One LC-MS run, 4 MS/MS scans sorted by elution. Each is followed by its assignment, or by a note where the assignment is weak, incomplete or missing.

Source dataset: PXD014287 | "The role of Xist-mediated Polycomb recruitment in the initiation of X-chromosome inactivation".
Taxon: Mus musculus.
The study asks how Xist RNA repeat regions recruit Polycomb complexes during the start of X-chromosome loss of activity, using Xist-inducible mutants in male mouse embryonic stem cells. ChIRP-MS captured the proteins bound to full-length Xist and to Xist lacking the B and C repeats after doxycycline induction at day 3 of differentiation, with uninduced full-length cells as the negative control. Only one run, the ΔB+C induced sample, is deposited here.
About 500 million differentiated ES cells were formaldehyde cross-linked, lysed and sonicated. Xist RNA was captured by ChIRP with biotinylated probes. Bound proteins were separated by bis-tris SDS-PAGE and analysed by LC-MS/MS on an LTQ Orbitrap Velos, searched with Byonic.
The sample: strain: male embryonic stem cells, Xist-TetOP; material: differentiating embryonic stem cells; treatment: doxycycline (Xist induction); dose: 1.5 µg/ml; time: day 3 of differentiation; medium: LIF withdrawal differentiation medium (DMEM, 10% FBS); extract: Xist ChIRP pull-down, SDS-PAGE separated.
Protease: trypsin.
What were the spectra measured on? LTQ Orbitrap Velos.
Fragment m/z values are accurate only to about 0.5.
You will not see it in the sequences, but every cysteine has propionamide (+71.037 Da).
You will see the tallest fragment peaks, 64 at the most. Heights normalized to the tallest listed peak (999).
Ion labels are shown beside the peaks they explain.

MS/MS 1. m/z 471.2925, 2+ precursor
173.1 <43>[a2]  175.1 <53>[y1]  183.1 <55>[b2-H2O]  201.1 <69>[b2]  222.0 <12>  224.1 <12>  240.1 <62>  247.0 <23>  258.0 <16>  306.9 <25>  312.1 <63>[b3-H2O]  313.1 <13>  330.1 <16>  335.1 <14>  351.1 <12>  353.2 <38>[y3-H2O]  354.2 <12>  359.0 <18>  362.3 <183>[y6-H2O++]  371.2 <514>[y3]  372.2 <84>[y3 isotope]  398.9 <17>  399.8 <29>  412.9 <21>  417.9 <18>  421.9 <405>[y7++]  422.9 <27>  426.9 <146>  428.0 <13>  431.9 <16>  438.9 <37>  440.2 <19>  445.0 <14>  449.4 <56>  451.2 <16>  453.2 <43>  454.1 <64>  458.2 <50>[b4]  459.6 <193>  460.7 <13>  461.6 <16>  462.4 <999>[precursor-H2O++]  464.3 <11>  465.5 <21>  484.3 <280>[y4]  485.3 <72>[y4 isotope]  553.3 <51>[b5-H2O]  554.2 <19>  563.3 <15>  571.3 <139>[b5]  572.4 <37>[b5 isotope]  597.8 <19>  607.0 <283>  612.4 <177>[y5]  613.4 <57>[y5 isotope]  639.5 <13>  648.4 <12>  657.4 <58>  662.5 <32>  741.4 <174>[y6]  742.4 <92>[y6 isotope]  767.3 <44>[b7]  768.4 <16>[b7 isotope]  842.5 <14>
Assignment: VTEKIPVR
Confidence in the match: very likely
Share of listed intensity explained: 71%; Taxon: Mus musculus; Stretches of unproven order: P6-V7

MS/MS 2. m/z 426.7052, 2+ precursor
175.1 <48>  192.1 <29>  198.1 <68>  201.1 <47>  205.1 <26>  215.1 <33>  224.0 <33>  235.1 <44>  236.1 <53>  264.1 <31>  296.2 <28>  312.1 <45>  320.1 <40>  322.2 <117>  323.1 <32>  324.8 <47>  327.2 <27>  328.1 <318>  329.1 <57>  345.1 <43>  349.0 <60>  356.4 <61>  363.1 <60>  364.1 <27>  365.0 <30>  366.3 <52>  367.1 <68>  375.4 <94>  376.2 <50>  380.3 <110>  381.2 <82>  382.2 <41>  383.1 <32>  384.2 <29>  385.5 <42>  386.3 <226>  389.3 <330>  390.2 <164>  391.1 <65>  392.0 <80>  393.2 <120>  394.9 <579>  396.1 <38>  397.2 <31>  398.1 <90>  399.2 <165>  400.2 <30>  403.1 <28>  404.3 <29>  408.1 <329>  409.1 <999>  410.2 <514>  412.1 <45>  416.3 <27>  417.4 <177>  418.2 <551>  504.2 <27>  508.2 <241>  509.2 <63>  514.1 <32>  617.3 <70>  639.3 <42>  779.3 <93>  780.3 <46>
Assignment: unidentified

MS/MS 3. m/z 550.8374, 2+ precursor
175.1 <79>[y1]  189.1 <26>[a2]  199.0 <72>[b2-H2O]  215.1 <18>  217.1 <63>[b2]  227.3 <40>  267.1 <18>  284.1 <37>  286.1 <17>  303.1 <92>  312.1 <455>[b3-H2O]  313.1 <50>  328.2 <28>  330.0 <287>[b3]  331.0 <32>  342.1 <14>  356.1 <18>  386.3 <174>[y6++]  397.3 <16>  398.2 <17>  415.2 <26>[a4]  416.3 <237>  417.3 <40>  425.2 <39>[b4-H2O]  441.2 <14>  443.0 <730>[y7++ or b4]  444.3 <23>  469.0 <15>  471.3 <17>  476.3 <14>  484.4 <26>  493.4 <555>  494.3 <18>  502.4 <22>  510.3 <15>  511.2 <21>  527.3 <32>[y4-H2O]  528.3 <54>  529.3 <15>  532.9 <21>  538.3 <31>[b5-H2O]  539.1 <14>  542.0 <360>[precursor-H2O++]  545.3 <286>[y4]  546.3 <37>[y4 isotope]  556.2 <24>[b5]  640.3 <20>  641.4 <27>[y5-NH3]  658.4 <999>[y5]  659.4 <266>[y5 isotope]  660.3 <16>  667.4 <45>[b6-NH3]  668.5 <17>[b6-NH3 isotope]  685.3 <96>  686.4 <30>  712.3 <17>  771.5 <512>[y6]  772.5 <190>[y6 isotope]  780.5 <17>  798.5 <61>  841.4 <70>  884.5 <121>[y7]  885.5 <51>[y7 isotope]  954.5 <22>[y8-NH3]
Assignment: ESILLKELR
Confidence in the match: toss-up
Other candidates: EISLLKELR, long shot

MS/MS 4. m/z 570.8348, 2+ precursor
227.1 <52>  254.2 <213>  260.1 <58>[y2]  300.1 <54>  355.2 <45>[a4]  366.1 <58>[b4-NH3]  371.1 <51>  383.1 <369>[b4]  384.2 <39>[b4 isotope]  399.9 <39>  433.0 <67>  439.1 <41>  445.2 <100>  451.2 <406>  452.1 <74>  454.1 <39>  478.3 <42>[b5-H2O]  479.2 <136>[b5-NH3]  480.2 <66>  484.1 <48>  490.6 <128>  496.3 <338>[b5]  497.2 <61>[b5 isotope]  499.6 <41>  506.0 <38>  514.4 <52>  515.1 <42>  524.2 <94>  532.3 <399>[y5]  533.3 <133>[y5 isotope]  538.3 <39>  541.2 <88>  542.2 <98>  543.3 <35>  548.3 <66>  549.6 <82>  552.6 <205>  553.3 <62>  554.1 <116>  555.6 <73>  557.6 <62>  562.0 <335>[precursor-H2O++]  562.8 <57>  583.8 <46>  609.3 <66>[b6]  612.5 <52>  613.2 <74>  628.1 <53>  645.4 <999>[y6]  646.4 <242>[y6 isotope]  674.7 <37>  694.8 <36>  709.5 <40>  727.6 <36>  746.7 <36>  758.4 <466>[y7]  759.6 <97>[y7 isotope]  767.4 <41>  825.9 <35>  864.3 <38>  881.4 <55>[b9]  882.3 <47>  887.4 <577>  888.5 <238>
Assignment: [-17.0265]-QSALLINGTLK
Confidence in the match: likely